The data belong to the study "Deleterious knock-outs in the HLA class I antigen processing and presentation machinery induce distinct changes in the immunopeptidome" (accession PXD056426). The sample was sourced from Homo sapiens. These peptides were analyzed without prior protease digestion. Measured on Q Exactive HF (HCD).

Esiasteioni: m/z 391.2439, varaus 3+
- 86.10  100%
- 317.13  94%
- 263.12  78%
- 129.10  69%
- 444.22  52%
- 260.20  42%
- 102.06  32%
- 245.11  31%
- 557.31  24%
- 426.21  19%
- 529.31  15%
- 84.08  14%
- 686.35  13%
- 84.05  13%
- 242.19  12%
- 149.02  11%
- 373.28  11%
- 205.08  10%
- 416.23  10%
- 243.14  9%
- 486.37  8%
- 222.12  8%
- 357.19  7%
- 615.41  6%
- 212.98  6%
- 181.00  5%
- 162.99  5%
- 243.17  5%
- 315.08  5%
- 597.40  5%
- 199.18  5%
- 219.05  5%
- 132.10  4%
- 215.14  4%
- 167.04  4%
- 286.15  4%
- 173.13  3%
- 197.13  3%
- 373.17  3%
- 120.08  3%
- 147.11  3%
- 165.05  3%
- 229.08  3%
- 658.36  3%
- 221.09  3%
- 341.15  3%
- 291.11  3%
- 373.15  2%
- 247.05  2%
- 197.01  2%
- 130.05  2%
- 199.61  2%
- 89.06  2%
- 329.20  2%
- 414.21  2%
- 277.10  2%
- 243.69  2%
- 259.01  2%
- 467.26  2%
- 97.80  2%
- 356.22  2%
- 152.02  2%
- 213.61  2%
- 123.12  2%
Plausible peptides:
#1 REASLELIKL	firm, 99%
Elemental formula: C52H94N14O16
Calculated monoisotopic mass: 1170.6972 Da
Precursor error: +10.8 ppm
Bonds covered: 8 of 9
Marked peaks: 132.10 [y1], 260.20 [y2], 373.28 [y3], 486.37 [y4], 243.69 [y4(2+)], 615.41 [y5], 286.15 [b2], 357.19 [b3], 444.22 [b4], 557.31 [b5], 686.35 [b6], 242.19 [y2-H2O], 243.17 [y2-NH3], 597.40 [y5-H2O], 426.21 [b4-H2O], 213.61 [b4-H2O(2+)], 329.20 [a3], 416.23 [a4], 529.31 [a5], 658.36 [a6], 356.22 [LEL internal], 84.05 [imm. E-H2O], 84.08 [imm. K-NH3], 86.10 [imm. L/I], 102.06 [imm. E]